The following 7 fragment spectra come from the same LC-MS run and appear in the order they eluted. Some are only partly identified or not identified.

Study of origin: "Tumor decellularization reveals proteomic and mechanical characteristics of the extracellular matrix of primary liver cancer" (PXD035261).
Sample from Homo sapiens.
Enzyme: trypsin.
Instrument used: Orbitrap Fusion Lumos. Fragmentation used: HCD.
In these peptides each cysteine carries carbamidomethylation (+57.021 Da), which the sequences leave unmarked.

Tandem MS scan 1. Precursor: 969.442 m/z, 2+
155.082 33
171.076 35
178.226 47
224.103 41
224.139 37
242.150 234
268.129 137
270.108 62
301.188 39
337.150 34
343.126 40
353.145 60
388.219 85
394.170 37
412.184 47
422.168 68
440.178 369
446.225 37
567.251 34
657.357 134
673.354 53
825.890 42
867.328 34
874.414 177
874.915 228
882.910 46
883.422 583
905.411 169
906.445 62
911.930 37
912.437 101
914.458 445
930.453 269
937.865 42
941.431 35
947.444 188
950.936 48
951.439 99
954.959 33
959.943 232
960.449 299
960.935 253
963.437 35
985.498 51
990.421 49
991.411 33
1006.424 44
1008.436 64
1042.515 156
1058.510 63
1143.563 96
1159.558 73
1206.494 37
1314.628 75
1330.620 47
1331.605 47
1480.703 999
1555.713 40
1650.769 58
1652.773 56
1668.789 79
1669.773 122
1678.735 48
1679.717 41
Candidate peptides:
1. DGPP(+15.99)GP(+15.99)AGNTGAP(+15.99)GSP(+15.99)GVSGPK, 75%
Ion assignments: 155.08: internal-GP, 171.08: internal-P(+15.99)G, 268.13: internal-GPP(+15.99), 270.11: b3, 301.19: y3, 388.22: y4, 412.18: a5, 422.17: b5-18, 440.18: b5, 657.36: y7, 825.89: y19-18(2+), 874.41: y20-18(2+), 874.92: y20-17(2+), 883.42: y20(2+), 911.93: y21(2+), 914.46: y10, 960.45: precursor-18(2+), 960.94: precursor-17(2+), 985.50: y11, 1006.42: b12-18, 1042.52: y12, 1143.56: y13, 1314.63: y15, 1480.70: y17-18, 1650.77: y19-18, 1668.79: y19

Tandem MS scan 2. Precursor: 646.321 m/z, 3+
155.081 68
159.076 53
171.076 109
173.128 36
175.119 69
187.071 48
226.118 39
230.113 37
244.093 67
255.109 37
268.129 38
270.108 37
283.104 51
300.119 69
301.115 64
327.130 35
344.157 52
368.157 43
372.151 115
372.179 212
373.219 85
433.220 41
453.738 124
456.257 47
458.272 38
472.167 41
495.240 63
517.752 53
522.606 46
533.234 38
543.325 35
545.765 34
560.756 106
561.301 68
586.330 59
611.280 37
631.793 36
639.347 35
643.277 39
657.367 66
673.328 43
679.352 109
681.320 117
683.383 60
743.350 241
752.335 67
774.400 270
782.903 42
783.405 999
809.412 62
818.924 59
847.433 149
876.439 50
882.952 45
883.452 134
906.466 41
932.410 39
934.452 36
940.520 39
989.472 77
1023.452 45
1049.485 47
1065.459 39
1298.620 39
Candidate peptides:
1. GDAGAP(+15.99)GERGP(+15.99)P(+15.99)GLAGAP(+15.99)GLR, 35%
Ion assignments: 159.08: internal-DA-28, 171.08: internal-P(+15.99)G, 175.12: y1, 187.07: internal-DA, 244.09: b3, 283.10: b4-18, 300.12: internal-P(+15.99)GE, 301.12: b4, 344.16: a5, 372.15: b5, 458.27: y4, 586.33: y6, 631.79: b14-18(2+), 657.37: y7, 774.40: y16-18(2+), 783.41: y16(2+), 818.92: y17(2+), 847.43: y18(2+), 882.95: y19(2+), 940.52: y10

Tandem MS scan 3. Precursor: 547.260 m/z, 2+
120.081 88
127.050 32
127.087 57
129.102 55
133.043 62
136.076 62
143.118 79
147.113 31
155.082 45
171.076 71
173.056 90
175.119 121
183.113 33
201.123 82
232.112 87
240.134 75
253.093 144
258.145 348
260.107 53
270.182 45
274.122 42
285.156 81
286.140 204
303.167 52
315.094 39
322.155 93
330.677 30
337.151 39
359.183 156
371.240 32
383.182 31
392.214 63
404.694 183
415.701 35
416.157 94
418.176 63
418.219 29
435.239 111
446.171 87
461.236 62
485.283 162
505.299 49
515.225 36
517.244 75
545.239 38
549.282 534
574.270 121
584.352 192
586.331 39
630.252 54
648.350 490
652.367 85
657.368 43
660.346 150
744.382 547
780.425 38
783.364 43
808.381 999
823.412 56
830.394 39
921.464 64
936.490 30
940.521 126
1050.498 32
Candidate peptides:
1. GN(+0.98)LCVNLM(+15.99)R, 98%
From protein: Complement C1q subcomponent subunit B (C1QB, P02746)
Ion assignments: 133.04: imm. C(cam), 173.06: b2, 175.12: y1, 232.11: internal-CV-28, 258.15: a3, 260.11: internal-CV, 274.12: internal-LC, 286.14: b3, 322.16: y2, 371.24: y3-64, 404.69: y6(2+), 418.18: a4, 435.24: y3, 446.17: b4, 461.24: y7(2+), 485.28: y4-64, 517.24: a5, 545.24: b5, 549.28: y4, 584.35: y5-64, 648.35: y5, 744.38: y6-64, 808.38: y6, 921.46: y7

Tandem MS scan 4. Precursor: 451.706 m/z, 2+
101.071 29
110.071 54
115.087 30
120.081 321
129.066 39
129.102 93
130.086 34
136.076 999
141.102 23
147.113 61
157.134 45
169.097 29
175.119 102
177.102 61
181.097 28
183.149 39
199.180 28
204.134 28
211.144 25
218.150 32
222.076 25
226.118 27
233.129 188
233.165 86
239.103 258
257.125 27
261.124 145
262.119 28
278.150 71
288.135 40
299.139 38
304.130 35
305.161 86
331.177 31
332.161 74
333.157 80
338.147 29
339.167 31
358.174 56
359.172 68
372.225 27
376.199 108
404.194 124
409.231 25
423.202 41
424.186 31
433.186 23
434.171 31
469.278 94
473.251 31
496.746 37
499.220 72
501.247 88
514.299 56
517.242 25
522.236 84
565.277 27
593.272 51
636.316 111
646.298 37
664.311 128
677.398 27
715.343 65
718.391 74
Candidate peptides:
1. AGGFAPYYG, 95%
From protein: Collagen alpha-1(III) chain (COL3A1, P02461)
Ion assignments: 101.07: a2, 120.08: imm. F, 129.07: b2, 136.08: imm. Y, 141.10: internal-AP-28, 169.10: internal-AP, 233.13: internal-PY-28, 239.10: y2, 261.12: internal-PY, 262.12: internal-GGF, 305.16: a4, 332.16: internal-APY, 333.16: b4, 376.20: a5, 404.19: b5, 424.19: internal-PYY, 473.25: a6, 499.22: y4, 501.25: b6, 636.32: a7, 646.30: b7-18, 664.31: b7

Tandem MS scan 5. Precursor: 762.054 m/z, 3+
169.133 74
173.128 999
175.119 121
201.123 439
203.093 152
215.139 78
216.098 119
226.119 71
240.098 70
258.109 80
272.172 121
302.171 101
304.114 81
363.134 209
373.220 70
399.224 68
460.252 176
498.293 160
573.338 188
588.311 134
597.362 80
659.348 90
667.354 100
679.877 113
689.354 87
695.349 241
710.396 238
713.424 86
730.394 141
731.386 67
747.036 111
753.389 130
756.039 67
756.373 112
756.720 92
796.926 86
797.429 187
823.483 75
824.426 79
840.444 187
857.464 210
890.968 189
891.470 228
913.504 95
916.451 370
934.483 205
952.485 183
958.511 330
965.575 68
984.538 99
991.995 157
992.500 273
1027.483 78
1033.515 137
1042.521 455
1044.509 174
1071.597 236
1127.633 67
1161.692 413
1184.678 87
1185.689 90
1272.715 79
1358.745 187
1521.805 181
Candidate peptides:
1. TVTDSTSAYSSLLTFHLSTPR, 99%
From protein: Inhibin beta E chain (INHBE, P58166)
Ion assignments: 173.13: a2, 175.12: y1, 201.12: b2, 215.14: internal-LT, 272.17: y2, 302.17: b3, 304.11: internal-TDS, 373.22: y3, 399.22: internal-LSTP, 460.25: y4, 573.34: y5, 679.88: y12(2+), 695.35: y19(3+), 710.40: y6, 756.37: precursor-17(3+), 796.93: y14(2+), 840.44: y15(2+), 857.46: y7, 890.97: y16(2+), 891.47: y16(2+) isotope, 934.48: y17(2+), 958.51: y8, 992.00: y18(2+), 992.50: y18(2+) isotope, 1033.52: y19-18(2+), 1042.52: y19(2+), 1071.60: y9, 1184.68: y10, 1185.69: y10 isotope, 1358.75: y12, 1521.81: y13

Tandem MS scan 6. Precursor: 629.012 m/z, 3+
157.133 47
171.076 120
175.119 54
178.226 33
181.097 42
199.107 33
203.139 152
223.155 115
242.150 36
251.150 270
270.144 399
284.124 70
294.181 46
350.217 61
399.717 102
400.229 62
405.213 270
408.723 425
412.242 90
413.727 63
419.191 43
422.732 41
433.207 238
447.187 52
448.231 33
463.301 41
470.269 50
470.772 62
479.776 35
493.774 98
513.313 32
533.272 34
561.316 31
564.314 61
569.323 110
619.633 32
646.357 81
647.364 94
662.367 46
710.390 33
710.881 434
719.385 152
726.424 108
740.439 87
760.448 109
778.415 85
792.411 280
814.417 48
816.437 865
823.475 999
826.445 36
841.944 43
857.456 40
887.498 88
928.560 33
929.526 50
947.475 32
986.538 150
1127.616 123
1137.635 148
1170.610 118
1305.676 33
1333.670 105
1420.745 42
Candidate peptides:
1. HLPTLDHPIIPADYVAI, 80%
Ion assignments: 203.14: y2, 223.16: a2, 251.15: b2, 284.12: internal-PAD, 447.19: internal-PADY, 569.32: b10(2+), 710.88: b13(2+), 792.41: b14(2+), 814.42: b7, 841.94: b15(2+), 1137.64: b10, 1305.68: y12-18, 1420.75: b13

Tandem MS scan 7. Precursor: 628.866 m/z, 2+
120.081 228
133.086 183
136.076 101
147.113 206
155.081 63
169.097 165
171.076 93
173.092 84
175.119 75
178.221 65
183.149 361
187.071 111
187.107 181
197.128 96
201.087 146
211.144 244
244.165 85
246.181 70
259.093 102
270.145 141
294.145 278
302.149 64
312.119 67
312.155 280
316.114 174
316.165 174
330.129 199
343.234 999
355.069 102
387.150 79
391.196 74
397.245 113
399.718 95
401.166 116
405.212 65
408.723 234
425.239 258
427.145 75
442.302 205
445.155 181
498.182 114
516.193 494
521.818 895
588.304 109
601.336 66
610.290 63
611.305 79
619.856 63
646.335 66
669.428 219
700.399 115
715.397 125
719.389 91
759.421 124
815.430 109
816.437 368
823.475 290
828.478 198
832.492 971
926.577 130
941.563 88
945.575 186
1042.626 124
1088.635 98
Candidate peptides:
1. PAFILAAESLPK, 80%
Ion assignments: 120.08: imm. F, 147.11: y1, 169.10: b2, 244.17: y2, 316.17: b3, 619.86: precursor-18(2+), 715.40: y7, 828.48: y8, 941.56: y9, 1088.64: y10